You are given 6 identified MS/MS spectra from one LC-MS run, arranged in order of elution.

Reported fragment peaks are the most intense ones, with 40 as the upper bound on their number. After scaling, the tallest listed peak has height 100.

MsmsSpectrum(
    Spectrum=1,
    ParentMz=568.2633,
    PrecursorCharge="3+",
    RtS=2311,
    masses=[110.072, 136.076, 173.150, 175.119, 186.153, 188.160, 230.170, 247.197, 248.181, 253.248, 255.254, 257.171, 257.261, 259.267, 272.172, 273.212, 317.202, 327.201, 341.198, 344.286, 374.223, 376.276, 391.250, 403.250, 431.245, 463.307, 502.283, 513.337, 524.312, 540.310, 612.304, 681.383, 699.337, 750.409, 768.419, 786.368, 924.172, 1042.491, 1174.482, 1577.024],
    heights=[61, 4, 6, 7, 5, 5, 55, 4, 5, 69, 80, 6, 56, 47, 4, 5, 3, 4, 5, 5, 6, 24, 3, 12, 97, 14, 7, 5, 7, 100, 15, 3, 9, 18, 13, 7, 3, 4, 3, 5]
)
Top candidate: [+229.1629]-SGGHLSC[+45.9877]SSC[+45.9877]SK[+229.1629]
Estimated confidence: 0.90
Protein: C2H2-type domain-containing protein (KIW84_057156, A0A9D4X544) | Position in protein: 278-289 | Species: Pisum sativum | Precursor neutral mass: 1701.768 Da
Ions assigned:
Imm-H	110.072
cleaved tag	230.170
b1	317.202
b5²⁺	341.198
b2	374.223
y1	376.276
a3	403.250
b3	431.245
y2	463.307
y3	612.304
b5	681.383
y4	699.337
b6-H2O	750.409
b6	768.419
y5	786.368

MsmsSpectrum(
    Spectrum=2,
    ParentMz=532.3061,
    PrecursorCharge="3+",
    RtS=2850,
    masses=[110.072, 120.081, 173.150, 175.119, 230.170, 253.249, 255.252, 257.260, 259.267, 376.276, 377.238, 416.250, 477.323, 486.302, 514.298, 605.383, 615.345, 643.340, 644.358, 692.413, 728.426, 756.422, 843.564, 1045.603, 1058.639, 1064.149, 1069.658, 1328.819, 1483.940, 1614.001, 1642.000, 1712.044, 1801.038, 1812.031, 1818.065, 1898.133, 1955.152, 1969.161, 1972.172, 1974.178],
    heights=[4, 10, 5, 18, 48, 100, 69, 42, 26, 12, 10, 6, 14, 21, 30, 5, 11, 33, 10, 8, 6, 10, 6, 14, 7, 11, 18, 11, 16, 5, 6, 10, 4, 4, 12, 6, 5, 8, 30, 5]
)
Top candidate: [TMT6plex]-FHELFSQTK[TMT6plex]
Estimated confidence: 0.99
Elemental formula: C69[13C]8H117N15[15N]2O19 | Intensity explained: 33% | Precursor neutral mass: 1593.896 Da | Order not fixed by the main ion series: none
Ions assigned:
Imm-H	110.072
Imm-F	120.081
cleaved tag	230.170
y1	376.276
b1	377.238
y2	477.323
a2	486.302
b2	514.298
y3	605.383
a3	615.345
b3	643.340
y4	692.413
a4	728.426
b4	756.422

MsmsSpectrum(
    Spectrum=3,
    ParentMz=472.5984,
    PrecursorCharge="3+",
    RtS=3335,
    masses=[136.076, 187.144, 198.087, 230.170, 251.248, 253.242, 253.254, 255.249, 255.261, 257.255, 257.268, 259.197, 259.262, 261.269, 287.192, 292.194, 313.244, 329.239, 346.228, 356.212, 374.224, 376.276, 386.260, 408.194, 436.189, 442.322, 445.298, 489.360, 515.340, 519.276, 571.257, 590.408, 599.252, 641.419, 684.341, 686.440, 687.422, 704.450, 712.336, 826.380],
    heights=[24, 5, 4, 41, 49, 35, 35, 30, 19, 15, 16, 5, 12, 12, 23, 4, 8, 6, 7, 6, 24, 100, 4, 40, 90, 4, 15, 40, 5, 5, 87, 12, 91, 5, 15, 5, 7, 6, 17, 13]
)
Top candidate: [+229.1629]-GC[+45.9877]YINTLK[+229.1629]
Estimated confidence: 0.90
Protein: CBS domain-containing protein (KIW84_058323, A0A9D4X4N2) | Position in protein: 288-295 | Species: Pisum sativum | Precursor neutral mass: 1414.773 Da
Ions assigned:
Imm-Y	136.076
cleaved tag	230.170
a1	259.197
b1	287.192
y1	376.276
a2	408.194
b2	436.189
y2	489.360
a3	571.257
y3	590.408
b3	599.252
a4	684.341
y4-H2O	686.440
y4-NH3	687.422
y4	704.450
b4	712.336
b5	826.380

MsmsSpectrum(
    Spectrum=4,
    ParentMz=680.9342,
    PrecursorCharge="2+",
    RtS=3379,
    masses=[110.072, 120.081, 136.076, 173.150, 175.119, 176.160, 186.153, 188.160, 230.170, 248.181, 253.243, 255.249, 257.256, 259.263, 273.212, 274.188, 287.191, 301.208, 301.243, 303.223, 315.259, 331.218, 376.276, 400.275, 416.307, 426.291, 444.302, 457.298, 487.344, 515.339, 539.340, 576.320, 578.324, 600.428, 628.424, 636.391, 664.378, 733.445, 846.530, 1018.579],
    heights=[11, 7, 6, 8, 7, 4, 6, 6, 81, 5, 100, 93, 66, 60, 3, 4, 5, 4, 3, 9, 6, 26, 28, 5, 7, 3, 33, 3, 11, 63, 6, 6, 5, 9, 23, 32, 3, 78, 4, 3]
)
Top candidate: [TMT6plex]-TIALPPYK[TMT6plex]
Estimated confidence: 0.99
Elemental formula: C60[13C]8H111N11[15N]2O15 | Intensity explained: 50% | Protein: Uncharacterized protein (KIW84_073348, A0A9D4ZYU8) | Position in protein: 40-47 | Species: Pisum sativum | Precursor neutral mass: 1359.854 Da | Order not fixed by the main ion series: none
Ions assigned:
Imm-Y	136.076
cleaved tag	230.170
a1	303.223
b1	331.218
y1	376.276
a2	416.307
b2-H2O	426.291
b2	444.302
a3	487.344
b3	515.339
y2	539.340
a4	600.428
b4	628.424
y3	636.391
y4	733.445
y5	846.530

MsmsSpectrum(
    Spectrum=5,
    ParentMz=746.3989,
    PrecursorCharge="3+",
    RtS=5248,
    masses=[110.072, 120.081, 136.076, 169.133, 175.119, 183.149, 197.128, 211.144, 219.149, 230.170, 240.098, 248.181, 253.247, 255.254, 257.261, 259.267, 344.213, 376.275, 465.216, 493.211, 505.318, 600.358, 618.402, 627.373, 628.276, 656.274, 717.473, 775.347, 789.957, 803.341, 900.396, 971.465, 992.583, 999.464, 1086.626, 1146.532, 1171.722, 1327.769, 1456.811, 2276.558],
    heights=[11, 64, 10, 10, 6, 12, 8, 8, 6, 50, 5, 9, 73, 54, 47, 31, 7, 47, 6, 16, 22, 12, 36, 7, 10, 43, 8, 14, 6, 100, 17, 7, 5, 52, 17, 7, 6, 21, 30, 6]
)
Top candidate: [+229.1629]-NC[+45.9877]YFPVFVSSTVLEK[+229.1629]
Estimated confidence: 0.90
Precursor neutral mass: 2236.175 Da
Ions assigned:
Imm-F	120.081
Imm-Y	136.076
PV-CO internal	169.133
PV internal	197.128
cleaved tag	230.170
b1	344.213
y1	376.275
a2	465.216
b2	493.211
y2	505.318
y3	618.402
a3	628.276
b3	656.274
y4	717.473
a4	775.347
b4	803.341
b5	900.396
a6	971.465
y7	992.583
b6	999.464
b7	1146.532

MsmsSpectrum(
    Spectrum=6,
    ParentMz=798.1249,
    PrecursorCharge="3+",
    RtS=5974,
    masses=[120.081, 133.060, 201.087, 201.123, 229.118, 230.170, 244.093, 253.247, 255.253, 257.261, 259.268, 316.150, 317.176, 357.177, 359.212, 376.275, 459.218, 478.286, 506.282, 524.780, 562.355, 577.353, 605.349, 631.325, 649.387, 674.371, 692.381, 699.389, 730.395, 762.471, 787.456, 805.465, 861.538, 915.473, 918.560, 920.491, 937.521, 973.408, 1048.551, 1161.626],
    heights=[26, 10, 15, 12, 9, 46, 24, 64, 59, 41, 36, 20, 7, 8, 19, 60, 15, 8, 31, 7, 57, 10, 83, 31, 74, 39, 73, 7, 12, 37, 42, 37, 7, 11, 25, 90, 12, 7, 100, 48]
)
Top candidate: [TMT6plex]-EFVSLDQLAELGVLSWK[TMT6plex]
Estimated confidence: 0.99
Elemental formula: C106[13C]8H180N22[15N]2O31 | Intensity explained: 76% | Protein: Acireductone dioxygenase (KIW84_065540, A0A9D4WFT0) | Position in protein: 33-49 | Species: Pisum sativum | Precursor neutral mass: 2391.353 Da | Order not fixed by the main ion series: A9-L11
Ions assigned:
Imm-F	120.081
AE internal	201.087
SL internal	201.123
LD internal	229.118
cleaved tag	230.170
DQ internal	244.093
SLD internal	316.150
LDQ internal	357.177
b1	359.212
y1	376.275
a2	478.286
b2	506.282
y2	562.355
a3	577.353
b3	605.349
y3	649.387
b4-H2O	674.371
b4	692.381
y4	762.471
b5-H2O	787.456
b5	805.465
y5	861.538
y6	918.560
b6	920.491
b7	1048.551
b8	1161.626

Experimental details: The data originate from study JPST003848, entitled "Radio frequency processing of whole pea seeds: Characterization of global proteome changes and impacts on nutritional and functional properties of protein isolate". In terms of species, the sample is from Lathyrus oleraceus subsp. oleraceus. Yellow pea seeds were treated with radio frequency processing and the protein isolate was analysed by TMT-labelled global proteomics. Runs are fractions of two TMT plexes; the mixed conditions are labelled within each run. Experimental condition: material: seed protein isolate. Cleaved with trypsin. Mass spectrometer: Q Exactive.